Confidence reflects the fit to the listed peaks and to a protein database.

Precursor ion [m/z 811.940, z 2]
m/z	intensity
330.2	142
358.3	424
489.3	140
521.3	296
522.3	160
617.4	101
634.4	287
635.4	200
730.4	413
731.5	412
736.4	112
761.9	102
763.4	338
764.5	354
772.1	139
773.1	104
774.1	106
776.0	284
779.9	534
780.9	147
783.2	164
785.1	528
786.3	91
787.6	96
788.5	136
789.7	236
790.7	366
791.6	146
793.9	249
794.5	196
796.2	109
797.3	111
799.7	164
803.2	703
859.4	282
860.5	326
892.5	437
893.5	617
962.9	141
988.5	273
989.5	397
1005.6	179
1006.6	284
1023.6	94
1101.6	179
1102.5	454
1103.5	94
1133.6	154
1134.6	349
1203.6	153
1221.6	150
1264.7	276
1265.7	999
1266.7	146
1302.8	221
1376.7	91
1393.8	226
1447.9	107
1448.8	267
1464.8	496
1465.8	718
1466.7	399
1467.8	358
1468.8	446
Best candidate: (+229.16)-QYLEELQSVQR selected as M+1 - 90% / (+229.16)-EM(+15.99)EEQIEIK(+229.16) - 5%
Mods: a TMT 6/10/11-plex tag on the N-terminus
Theoretical neutral mass: 1620.8674 Da
Explained intensity: 25%
Backbone bonds with an ion: 8 of 10
Order taken from the database: S8-Q10
Fragment ions (first sequence):
330.2 → a1
358.3 → b1
489.3 → y4
521.3 → b2
617.4 → y5 or b3-NH3
634.4 → b3
730.4 → y6
763.4 → b4
859.4 → y7
892.5 → b5
988.5 → y8
1005.6 → b6
1101.6 → y9
1133.6 → b7
1203.6 → b8-NH3
1264.7 → y10
1302.8 → b9-NH3
1447.9 → b10

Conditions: This sample is of Mus musculus origin. Digestion enzyme: trypsin. MS2 spectra: CID, acquired on Orbitrap Fusion Lumos. Fragment tolerance: 0.5 m/z.